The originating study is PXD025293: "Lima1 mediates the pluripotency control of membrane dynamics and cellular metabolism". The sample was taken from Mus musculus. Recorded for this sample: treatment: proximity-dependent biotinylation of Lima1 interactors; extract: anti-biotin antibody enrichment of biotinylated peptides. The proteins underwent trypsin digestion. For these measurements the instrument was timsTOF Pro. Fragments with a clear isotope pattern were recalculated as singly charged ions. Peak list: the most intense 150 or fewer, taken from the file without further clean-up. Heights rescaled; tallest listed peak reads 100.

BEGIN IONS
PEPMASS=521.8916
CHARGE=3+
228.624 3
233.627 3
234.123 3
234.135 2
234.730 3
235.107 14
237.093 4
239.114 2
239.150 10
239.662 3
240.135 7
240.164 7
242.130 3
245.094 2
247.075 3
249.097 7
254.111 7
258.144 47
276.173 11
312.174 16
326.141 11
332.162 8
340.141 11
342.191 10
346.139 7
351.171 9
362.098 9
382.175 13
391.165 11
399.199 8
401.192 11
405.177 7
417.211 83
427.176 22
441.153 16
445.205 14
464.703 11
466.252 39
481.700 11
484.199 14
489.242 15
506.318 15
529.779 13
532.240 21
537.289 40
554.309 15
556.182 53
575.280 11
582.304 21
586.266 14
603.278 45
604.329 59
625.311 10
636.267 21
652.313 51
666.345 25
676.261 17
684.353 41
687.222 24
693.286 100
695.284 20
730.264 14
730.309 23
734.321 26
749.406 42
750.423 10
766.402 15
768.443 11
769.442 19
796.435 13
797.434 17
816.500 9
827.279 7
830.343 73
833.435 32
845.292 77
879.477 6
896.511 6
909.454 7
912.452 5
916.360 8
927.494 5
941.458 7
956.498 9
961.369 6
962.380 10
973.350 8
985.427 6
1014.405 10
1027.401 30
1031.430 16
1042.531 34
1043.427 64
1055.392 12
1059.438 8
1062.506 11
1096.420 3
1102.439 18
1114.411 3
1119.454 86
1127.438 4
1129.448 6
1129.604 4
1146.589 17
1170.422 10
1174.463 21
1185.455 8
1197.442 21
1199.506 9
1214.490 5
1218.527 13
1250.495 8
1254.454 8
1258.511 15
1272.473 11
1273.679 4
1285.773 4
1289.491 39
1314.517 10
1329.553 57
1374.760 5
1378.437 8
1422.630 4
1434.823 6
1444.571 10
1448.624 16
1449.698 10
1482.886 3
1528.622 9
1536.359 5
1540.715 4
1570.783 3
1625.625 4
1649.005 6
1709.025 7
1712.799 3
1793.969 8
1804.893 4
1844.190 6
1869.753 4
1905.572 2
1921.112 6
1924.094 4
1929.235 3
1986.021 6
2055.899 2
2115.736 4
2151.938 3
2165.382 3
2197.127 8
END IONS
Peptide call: DFT[Dehydrated]VSAMHGDMDQK - 60%; or D[Dehydrated]FTVSAMHGDMDQK - 30%
These differ only in where the modification sits.
Protein's organism: Mus musculus
Observed mass: 1562.653 Da
Assignments, taking the likeliest candidate: 693.286 y6 | 1119.454 y10 | 417.211 a4 | 830.343 y7 | 1043.427 b10 | 258.144 y2-NH3 | 603.278 b6 | 1289.491 b12 | 734.321 b7 | 427.176 internal-SAMH | 532.240 b5 | 1174.463 b11 | 636.267 y5 | 1102.439 y10-NH3 | 676.261 y6-NH3 | 1448.624 y13 | 441.153 internal-MHGD | 235.107 a2 | 445.205 b4 | 1218.527 y11 | 575.280 a6 | 340.141 internal-AMH | 464.703 b9^2+ | 1014.405 y9-H2O | 346.139 b3 | 245.094 b2-H2O